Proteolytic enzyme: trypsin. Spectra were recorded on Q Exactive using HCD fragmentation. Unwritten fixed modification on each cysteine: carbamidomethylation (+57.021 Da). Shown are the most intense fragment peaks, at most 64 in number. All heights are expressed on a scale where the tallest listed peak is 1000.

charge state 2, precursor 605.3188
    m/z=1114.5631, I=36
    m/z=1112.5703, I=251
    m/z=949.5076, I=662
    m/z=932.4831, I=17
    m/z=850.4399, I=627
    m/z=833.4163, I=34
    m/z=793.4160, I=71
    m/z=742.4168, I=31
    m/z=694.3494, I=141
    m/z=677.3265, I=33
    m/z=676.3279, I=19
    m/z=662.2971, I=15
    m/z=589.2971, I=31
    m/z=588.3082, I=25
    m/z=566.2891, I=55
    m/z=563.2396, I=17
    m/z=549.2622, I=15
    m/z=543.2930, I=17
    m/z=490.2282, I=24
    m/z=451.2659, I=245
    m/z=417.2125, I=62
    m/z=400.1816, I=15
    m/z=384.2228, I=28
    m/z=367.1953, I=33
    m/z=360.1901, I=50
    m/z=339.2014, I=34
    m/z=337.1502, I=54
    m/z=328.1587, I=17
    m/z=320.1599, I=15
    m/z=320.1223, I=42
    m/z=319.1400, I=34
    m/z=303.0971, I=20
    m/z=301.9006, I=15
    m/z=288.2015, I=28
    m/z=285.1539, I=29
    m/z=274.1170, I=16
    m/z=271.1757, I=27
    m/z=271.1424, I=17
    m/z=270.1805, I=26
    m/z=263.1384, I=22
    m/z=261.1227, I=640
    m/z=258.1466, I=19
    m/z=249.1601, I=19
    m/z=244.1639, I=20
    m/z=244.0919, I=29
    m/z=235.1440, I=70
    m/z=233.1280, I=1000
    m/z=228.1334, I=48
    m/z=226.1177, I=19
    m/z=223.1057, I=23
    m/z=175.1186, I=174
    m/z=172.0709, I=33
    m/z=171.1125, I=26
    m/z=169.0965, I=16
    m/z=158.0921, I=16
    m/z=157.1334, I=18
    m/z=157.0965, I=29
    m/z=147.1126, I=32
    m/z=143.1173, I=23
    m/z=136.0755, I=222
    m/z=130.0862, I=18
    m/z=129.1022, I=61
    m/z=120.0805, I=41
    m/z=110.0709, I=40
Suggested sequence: PYVGVQDYLR (99%)
Mods: none | Explained intensity: 84% | Cleavages seen: 9 of 9 | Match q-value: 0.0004 | Neutral mass: 1208.623 Da | Residues whose order the peaks leave open: none
Assignments: 175.1186 [y1 +R], 288.2015 [y2 +L], 451.2659 [y3 +Y], 566.2891 [y4 +D], 694.3494 [y5 +Q], 793.4160 [y6 +V], 850.4399 [y7 +G], 949.5076 [y8 +V], 1112.5703 [y9 +Y], 261.1227 [b2 +PY], 360.1901 [b3 +V], 417.2125 [b4 +G], 158.0921 [y1-NH3], 271.1757 [y2-NH3], 549.2622 [y4-NH3], 677.3265 [y5-NH3], 833.4163 [y7-NH3], 932.4831 [y8-NH3], 233.1280 [a2], 129.1022 [internal VG-CO], 157.0965 [internal VG], 228.1334 [internal VQ], 235.1440 [internal YV-CO], 244.0919 [internal QD], 263.1384 [internal YV], 285.1539 [internal GVQ], 320.1599 [internal YVG], 384.2228 [internal VGVQ], 400.1816 [internal GVQD], 136.0755 [Y immonium]